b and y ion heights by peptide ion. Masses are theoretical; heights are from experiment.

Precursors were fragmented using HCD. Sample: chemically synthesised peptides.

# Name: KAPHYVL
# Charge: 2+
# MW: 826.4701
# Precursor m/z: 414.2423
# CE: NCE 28
#mass/charge | Intensity | assignment
132.102 | 33 | y1
200.139 | 27 | b2
217.629 | 2 | b4++
231.170 | 16 | y2
299.161 | 22 | b5++
348.695 | 27 | b6++
394.234 | 2 | y3
434.251 | 24 | b4
531.293 | 14 | y4
597.314 | 24 | b5
628.345 | 100 | y5
696.383 | 16 | b6
END

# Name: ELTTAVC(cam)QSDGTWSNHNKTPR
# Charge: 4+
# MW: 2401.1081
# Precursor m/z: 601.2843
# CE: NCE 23
#mass/charge | Intensity | assignment
243.134 | 23 | b2
433.218 | 3 | y11+++
477.249 | 6 | y8++
500.571 | 10 | y13+++
516.266 | 16 | b5
543.257 | 13 | y14+++
570.289 | 19 | y9++
615.335 | 13 | b6
620.813 | 13 | y10++
629.624 | 77 | y16+++
649.323 | 55 | y11++
653.303 | 48 | y17+++
686.985 | 35 | y18+++
706.837 | 84 | y12++
720.668 | 39 | y19+++
750.353 | 100 | y13++
758.362 | 6 | y20+++
775.365 | 3 | b7
814.382 | 48 | y14++
894.386 | 48 | b16++
943.932 | 6 | y16++
979.450 | 6 | y17++
END

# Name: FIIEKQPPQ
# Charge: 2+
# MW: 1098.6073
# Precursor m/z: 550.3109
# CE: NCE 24
#mass/charge | Intensity | assignment
147.076 | 1 | y1
244.129 | 12 | y2
261.160 | 52 | b2
341.182 | 47 | y3
374.244 | 10 | b3
420.235 | 25 | y7++
428.750 | 2 | b7++
469.241 | 4 | y4
476.777 | 3 | y8++
477.276 | 5 | b8++
503.286 | 5 | b4
597.336 | 15 | y5
631.381 | 3 | b5
726.378 | 37 | y6
759.440 | 18 | b6
839.462 | 100 | y7
856.493 | 4 | b7
952.546 | 2 | y8
END

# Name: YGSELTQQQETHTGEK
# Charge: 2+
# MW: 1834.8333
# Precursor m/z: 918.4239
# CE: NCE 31
#mass/charge | Intensity | assignment
147.113 | 11 | y1
221.092 | 16 | b2
308.124 | 19 | b3
333.177 | 29 | y3
434.225 | 43 | y4
437.167 | 30 | b4
550.251 | 11 | b5
571.283 | 38 | y5
643.802 | 15 | y11++
651.298 | 6 | b6
672.331 | 36 | y6
700.344 | 22 | y12++
764.866 | 12 | y13++
779.357 | 4 | b7
801.374 | 37 | y7
808.382 | 20 | y14++
836.892 | 20 | y15++
907.416 | 4 | b8
929.432 | 45 | y8
1057.491 | 53 | y9
1185.549 | 35 | y10
1286.597 | 100 | y11
1399.681 | 24 | y12
1402.623 | 3 | b12
1503.671 | 3 | b13
END

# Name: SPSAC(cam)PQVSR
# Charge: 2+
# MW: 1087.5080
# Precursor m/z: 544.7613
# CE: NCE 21
#mass/charge | Intensity | assignment
175.119 | 2 | y1
185.092 | 28 | b2
262.151 | 13 | y2
272.124 | 13 | b3
343.161 | 20 | b4
361.219 | 3 | y3
373.684 | 12 | y6++
452.719 | 28 | y8++
501.245 | 48 | y9++
503.192 | 44 | b5
586.331 | 100 | y5
746.361 | 59 | y6
817.398 | 26 | y7
827.372 | 7 | b8
904.431 | 38 | y8
END

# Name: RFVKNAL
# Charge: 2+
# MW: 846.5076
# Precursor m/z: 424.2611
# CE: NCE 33
#mass/charge | Intensity | assignment
132.102 | 44 | y1
203.139 | 27 | y2
266.174 | 6 | b4++
304.177 | 15 | b2
317.182 | 4 | y3
323.195 | 53 | b5++
358.714 | 59 | b6++
403.245 | 74 | b3
445.277 | 5 | y4
531.340 | 100 | b4
645.383 | 41 | b5
716.420 | 10 | b6
END